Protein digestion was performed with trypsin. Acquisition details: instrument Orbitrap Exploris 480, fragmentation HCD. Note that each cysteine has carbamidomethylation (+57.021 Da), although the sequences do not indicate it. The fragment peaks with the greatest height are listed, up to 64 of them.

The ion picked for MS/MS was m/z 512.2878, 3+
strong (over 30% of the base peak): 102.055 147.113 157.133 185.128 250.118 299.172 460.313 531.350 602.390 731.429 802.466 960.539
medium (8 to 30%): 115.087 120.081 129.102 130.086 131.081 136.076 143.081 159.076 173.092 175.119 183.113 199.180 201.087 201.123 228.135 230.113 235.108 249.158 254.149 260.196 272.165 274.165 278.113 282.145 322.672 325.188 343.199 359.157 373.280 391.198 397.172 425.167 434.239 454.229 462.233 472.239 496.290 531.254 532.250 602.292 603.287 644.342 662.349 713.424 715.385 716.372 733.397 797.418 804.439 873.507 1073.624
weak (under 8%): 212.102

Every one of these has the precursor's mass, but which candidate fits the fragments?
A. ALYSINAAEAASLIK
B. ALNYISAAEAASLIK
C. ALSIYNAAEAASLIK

Answer: B

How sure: 0.99
Matched peaks:
102.055,immonium E
115.087,internal-AA-28
129.102,y1-18
130.086,y1-17
131.081,internal-SA-28
136.076,immonium Y
143.081,internal-AA
147.113,y1
157.133,a2
159.076,internal-SA
173.092,internal-AE-28
183.113,internal-IS-18
185.128,b2
201.087,internal-AE
201.123,internal-IS
212.102,internal-SAA-18
228.135,internal-LN
230.113,internal-SAA
250.118,internal-NY-28
260.196,y2
278.113,internal-NY
282.145,b3-17
299.172,b3
343.199,internal-ISAA
359.157,internal-SAAE
373.280,y3
391.198,internal-LNY
434.239,a4
460.313,y4
462.233,b4
531.350,y5
602.390,y6
644.342,b6-18
662.349,b6
713.424,y7-18
715.385,b7-18
716.372,b7-17
731.429,y7
733.397,b7
802.466,y8
804.439,b8
873.507,y9
960.539,y10
1073.624,y11